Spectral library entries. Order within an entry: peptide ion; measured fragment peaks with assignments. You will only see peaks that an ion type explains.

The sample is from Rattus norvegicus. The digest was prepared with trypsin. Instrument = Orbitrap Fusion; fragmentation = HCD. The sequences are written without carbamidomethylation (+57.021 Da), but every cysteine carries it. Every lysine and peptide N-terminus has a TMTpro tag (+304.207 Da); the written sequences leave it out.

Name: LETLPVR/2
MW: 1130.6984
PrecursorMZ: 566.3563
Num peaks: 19
158.093 14 y1-NH3
175.119 100 y1
257.161 7 y2-NH3
274.187 6 y2
305.214 22 intact tag
354.214 69 y3-NH3
371.240 32 y3
390.304 13 a1
418.298 21 b1
467.298 6 y4-NH3
484.324 14 y4
547.341 31 b2
585.372 42 y5
630.378 16 b3-H2O
648.389 49 b3
714.415 17 y6
733.478 12 a4
743.460 14 b4-H2O
761.473 41 b4
Estimated probability: 0.99

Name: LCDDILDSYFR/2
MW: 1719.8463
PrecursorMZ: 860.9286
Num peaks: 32
120.081 9 immonium F
136.076 9 immonium Y
158.092 7 y1-NH3
175.119 28 y1
223.108 3 int(SY-CO)
229.118 3 int(DI)
251.102 4 int(SY)
276.065 3 int(CD)
305.161 14 y2-NH3
305.214 19 intact tag
322.187 5 y2
390.303 11 a1
391.092 10 int(CDD)
418.298 16 b1
468.224 3 y3-NH3
485.250 5 y3
504.176 5 int(CDDI)
554.271 4 y4-H2O
572.282 100 y4
578.329 3 b2
670.282 3 y5-NH3
687.310 5 y5
693.356 9 b3
800.393 5 y6
808.383 23 b4
913.477 34 y7
921.467 10 b5
1028.504 22 y8
1034.551 3 b6
1149.576 7 b7
1236.610 3 b8
1303.562 5 y10
Estimated probability: 0.99

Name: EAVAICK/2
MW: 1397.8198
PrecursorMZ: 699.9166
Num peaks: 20
242.149 4 int(AVA)
305.214 33 intact tag
406.262 16 a1
434.257 86 b1
451.320 55 y1
477.299 12 a2
505.294 86 b2
576.367 21 a3
604.362 81 b3
611.350 90 y2
647.404 7 a4
675.399 100 b4
724.434 43 y3
760.488 6 a5
788.483 57 b5
795.471 53 y4
894.540 16 y5
920.519 4 a6
948.513 10 b6
965.576 24 y6
Estimated probability: 0.99